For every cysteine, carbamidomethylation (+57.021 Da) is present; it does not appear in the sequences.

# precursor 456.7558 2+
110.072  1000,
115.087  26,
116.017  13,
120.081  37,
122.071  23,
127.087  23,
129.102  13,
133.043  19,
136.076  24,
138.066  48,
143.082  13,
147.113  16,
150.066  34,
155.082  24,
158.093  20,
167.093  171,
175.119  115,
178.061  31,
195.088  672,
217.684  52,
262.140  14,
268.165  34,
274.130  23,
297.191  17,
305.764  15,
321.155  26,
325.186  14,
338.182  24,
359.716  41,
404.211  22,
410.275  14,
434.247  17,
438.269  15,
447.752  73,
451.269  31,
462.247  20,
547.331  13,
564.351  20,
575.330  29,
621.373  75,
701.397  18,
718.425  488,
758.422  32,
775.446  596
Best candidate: HGPGLIYR
How sure: firm, 99%
Could also be: nothing close
Molecular formula: C42H65N13O10
Theoretical neutral mass: 911.4977 Da
Share of listed intensity explained: 89%
Bonds covered: 7 of 7
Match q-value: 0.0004
Observed mass: 911.497 Da
Interpreted peaks: 175.12 -> y1, 338.18 -> y2, 451.27 -> y3, 564.35 -> y4, 621.37 -> y5, 718.43 -> y6, 359.72 -> y6++, 775.45 -> y7, 195.09 -> b2, 462.25 -> b5, 575.33 -> b6, 158.09 -> y1-NH3, 321.16 -> y2-NH3, 701.40 -> y6-NH3, 758.42 -> y7-NH3, 274.13 -> b3-H2O, 167.09 -> a2, 547.33 -> a6, 447.75 -> parent-H2O++, 127.09 -> int. GP-CO, 155.08 -> int. GP, 268.17 -> int. PGL, 325.19 -> int. GPGL, 110.07 -> imm H, 136.08 -> imm Y

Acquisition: Sample organism: Homo sapiens. Proteolysis was carried out with trypsin. The experiment used Q Exactive as its mass spectrometer.